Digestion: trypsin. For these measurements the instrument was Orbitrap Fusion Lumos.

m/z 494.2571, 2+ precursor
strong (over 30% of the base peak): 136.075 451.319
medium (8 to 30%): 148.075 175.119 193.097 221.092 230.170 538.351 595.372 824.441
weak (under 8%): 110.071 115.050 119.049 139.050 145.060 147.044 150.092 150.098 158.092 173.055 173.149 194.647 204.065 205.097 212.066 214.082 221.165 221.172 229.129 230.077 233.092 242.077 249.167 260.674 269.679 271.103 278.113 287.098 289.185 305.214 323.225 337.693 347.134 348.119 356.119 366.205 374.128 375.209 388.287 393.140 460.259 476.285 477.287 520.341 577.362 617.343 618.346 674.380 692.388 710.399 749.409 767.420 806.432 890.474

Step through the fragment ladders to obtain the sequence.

Precursor m/z = 494.2571, charge = 2+, neutral mass = 986.500 Da.

Starting from water plus a proton (19.018), the y series reads from the C-terminus:
y1 451.319: +432.301 = K(+304.21)
y2 538.351: +87.032 = S
y3 595.372: +57.021 = G
y4 710.399: +115.027 = D
y5 767.420: +57.021 = G
y6 824.441: +57.021 = G
Remainder from the last y ion to MH+: 163.07 = Y

For the b series, read from the N-terminus and start from a proton (1.007):
b2 221.092: +220.085 = a mass that would fit G + Y
b3 278.113: +57.021 = G
b4 393.140: +115.027 = D
How far from the last b ion to MH+ minus water? 576.36 = residues left unassigned

The peptide in the match is YGGDGSK[+304.2071], at 986.499 Da by calculation.

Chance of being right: 99%
Interpreted peaks:
int GG 115.050
immonium Y 136.075
int GS 145.060
int GD 173.055
a2 193.097
b2 221.092
int GGD 230.077
b3 278.113
int GGDG 287.098
tag ion 305.214
y5-H2O(2+) 375.209
b4 393.140
y1 451.319
y2-H2O 520.341
y2 538.351
y3-H2O 577.362
y3 595.372
y4-H2O 692.388
y4 710.399
y5-H2O 749.409
y5 767.420
y6-H2O 806.432
y6 824.441